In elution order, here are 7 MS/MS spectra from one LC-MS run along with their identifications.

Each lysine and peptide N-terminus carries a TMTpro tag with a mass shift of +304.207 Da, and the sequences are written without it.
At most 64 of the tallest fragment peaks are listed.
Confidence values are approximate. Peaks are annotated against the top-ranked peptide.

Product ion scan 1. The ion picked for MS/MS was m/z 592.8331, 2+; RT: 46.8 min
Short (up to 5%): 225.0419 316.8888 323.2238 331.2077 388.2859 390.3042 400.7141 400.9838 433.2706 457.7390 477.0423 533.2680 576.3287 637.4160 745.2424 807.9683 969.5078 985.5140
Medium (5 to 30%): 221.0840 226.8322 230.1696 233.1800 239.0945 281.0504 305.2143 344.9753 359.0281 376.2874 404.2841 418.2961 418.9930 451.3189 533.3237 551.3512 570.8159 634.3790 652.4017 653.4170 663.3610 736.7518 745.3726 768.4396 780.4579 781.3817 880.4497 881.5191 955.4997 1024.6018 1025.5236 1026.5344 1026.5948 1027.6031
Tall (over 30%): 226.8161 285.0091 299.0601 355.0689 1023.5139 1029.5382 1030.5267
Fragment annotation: {"533.2680": "y4", "781.3817": "y6", "404.2841": "b1", "551.3512": "b2", "652.4017": "b3", "780.4579": "b4", "881.5191": "b5", "634.3790": "b3-H2O", "376.2874": "a1", "305.2143": "intact tag"}
Leading candidate: VFTQTER
Confidence: strong
Other contenders: none
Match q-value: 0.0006
From protein: Dihydrofolate reductase (folA, Q6MID1)
Location: 146-152
Precursor neutral mass: 1183.652 Da

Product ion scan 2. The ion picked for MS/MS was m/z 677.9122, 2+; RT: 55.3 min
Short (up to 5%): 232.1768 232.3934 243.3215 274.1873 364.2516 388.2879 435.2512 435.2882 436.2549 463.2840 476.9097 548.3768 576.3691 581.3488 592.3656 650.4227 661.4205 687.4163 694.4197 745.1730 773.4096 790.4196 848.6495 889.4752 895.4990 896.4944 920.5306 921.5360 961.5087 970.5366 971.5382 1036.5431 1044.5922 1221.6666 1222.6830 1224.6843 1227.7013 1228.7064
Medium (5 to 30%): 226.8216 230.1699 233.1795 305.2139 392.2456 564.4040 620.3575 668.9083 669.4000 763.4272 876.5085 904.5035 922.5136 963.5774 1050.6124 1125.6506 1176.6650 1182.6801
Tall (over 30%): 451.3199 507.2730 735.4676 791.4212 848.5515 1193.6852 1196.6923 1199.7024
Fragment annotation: {"451.3199": "y1", "564.4040": "y2", "735.4676": "y4", "848.5515": "y5", "963.5774": "y6", "392.2456": "b1", "507.2730": "b2", "620.3575": "b3", "791.4212": "b5", "904.5035": "b6", "661.4205": "y3-NH3", "773.4096": "b5-H2O", "364.2516": "a1", "592.3656": "a3", "763.4272": "a5", "876.5085": "a6", "668.9083": "p-H2O(2+)", "669.4000": "p-NH3(2+)", "305.2139": "intact tag"}
Leading candidate: SDLGNLK
Confidence: strong
Other contenders: none
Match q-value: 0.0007
From protein: Prolyl oligopeptidase family protein (Bd3466, Q6MHS4)
Location: 304-310
Precursor neutral mass: 1353.810 Da

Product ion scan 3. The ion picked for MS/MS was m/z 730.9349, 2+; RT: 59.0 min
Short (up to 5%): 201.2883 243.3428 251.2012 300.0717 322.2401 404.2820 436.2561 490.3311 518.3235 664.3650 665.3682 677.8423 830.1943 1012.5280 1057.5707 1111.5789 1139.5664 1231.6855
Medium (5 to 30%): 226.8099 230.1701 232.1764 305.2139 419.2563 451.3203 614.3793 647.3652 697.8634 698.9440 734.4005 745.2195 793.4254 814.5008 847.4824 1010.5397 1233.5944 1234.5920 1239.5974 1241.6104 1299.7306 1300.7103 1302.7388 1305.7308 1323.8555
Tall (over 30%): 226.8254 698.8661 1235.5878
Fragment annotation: {"451.3203": "y1", "614.3793": "y2", "814.5008": "y4", "419.2563": "b1", "518.3235": "b2", "647.3652": "b3", "734.4005": "b4", "847.4824": "b5", "1010.5397": "b6", "490.3311": "a2", "305.2139": "intact tag"}
Leading candidate: NVESLYK
Confidence: strong
Other contenders: none
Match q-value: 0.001
From protein: Uncharacterized protein (Bd1179, Q6MNR0)
Location: 357-363
Precursor neutral mass: 1459.855 Da

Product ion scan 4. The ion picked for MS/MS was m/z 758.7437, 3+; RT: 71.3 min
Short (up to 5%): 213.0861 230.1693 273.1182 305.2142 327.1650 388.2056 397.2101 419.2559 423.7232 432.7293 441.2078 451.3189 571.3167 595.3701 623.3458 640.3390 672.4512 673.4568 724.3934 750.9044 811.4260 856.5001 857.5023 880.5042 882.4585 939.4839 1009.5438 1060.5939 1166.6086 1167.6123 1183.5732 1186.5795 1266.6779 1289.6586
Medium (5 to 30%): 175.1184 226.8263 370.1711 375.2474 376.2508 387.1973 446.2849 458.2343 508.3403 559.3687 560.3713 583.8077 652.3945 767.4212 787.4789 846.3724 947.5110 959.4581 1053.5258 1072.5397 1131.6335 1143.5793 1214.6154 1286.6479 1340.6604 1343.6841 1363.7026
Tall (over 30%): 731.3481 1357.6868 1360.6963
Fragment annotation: {"451.3189": "y1", "508.3403": "y2", "595.3701": "y3", "652.3945": "y4", "767.4212": "y5", "880.5042": "y6", "1009.5438": "y7", "419.2559": "b1", "623.3458": "b3", "724.3934": "b4", "811.4260": "b5", "882.4585": "b6", "939.4839": "b7", "1053.5258": "b8", "1166.6086": "b9", "305.2142": "intact tag", "1167.6123": "b9 iso1"}
Leading candidate: NFGTSAGNLVELDGSGK
Confidence: strong
Other contenders: none
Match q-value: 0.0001
From protein: Cell wall surface anchor family protein (Bd1334, Q6MNC5)
Location: 582-598
Precursor neutral mass: 2273.209 Da

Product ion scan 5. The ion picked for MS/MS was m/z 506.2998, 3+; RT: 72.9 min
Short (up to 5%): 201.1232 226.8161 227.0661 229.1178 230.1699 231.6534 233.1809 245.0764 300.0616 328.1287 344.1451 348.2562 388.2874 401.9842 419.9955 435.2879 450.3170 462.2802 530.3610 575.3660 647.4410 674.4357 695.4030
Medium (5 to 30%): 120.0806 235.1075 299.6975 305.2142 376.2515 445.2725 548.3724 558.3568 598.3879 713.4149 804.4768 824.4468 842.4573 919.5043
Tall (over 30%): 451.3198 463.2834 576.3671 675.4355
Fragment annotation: {"451.3198": "y1", "598.3879": "y2", "299.6975": "y2(2+)", "713.4149": "y3", "842.4573": "y4", "376.2515": "b1", "463.2834": "b2", "576.3671": "b3", "675.4355": "b4", "804.4768": "b5", "919.5043": "b6", "695.4030": "y3-H2O", "824.4468": "y4-H2O", "445.2725": "b2-H2O", "558.3568": "b3-H2O", "348.2562": "a1", "435.2879": "a2", "548.3724": "a3", "647.4410": "a4", "201.1232": "int SL", "227.0661": "int ED-H2O", "229.1178": "int VE", "245.0764": "int ED", "344.1451": "int VED", "120.0806": "immonium F", "305.2142": "intact tag"}
Leading candidate: ASLVEDFK
Confidence: very strong
Other contenders: none
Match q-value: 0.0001
From protein: Trigger factor (tig, Q6MH01)
Location: 313-320
Precursor neutral mass: 1515.878 Da

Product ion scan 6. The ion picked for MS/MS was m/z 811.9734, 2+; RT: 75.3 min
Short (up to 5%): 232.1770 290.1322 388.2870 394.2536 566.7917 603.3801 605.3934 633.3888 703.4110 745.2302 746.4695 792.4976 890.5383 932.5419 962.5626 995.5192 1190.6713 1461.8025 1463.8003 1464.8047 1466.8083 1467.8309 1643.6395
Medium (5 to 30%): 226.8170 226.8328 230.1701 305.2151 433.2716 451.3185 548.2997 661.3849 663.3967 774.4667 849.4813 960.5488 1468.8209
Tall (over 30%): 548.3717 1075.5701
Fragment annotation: {"451.3185": "y1", "548.3717": "y2", "663.3967": "y3", "849.4813": "y4", "962.5626": "y5", "1190.6713": "y7", "433.2716": "b1", "548.2997": "b2", "661.3849": "b3", "774.4667": "b4", "960.5488": "b5", "1075.5701": "b6", "633.3888": "a3", "746.4695": "a4", "305.2151": "intact tag"}
Leading candidate: QDLLWDPK
Confidence: strong
Other contenders: none
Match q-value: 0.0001
From protein: Uncharacterized protein (Bd2534, Q6MK76)
Location: 141-148
Precursor neutral mass: 1621.932 Da

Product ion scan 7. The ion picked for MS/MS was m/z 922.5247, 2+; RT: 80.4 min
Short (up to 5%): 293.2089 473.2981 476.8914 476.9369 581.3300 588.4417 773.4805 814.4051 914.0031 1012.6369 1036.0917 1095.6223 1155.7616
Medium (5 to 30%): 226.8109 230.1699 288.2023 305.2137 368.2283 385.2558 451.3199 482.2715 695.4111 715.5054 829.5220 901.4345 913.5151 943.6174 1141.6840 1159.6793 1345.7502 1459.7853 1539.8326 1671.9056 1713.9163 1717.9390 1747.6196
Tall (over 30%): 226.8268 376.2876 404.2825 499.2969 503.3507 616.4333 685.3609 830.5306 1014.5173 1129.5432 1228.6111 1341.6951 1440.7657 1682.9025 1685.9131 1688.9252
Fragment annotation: {"288.2023": "y2", "385.2558": "y3", "499.2969": "y4", "685.3609": "y6", "814.4051": "y7", "901.4345": "y8", "1014.5173": "y9", "1129.5432": "y10", "1228.6111": "y11", "1341.6951": "y12", "1440.7657": "y13", "404.2825": "b1", "503.3507": "b2", "616.4333": "b3", "715.5054": "b4", "830.5306": "b5", "943.6174": "b6", "1159.6793": "b8", "1345.7502": "b10", "1459.7853": "b11", "368.2283": "y3-NH3", "482.2715": "y4-NH3", "1012.6369": "b7-H2O", "1141.6840": "b8-H2O", "1539.8326": "b12-NH3", "376.2876": "a1", "588.4417": "a3", "913.5151": "p-H2O(2+)", "914.0031": "p-NH3(2+)", "305.2137": "intact tag"}
Leading candidate: VVLVDISEGENPIR
Confidence: very strong
Other contenders: none
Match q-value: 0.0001
From protein: Transporter (Bd2546, Q6MK65)
Location: 144-157
Precursor neutral mass: 1843.035 Da

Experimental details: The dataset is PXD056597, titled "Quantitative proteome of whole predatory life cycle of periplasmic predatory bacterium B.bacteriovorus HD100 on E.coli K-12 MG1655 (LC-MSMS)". The sample was sourced from Bdellovibrio bacteriovorus HD100. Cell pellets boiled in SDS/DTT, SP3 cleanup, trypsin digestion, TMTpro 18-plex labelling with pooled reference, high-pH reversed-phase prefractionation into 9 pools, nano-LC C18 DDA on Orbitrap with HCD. Recorded for this sample: strain: HD100 and K-12 MG1655; material: cell pellet; genotype: wild type; medium: Ca/HEPES buffer. Proteolytic enzyme: trypsin. The mass spectrometer was Orbitrap Fusion Lumos.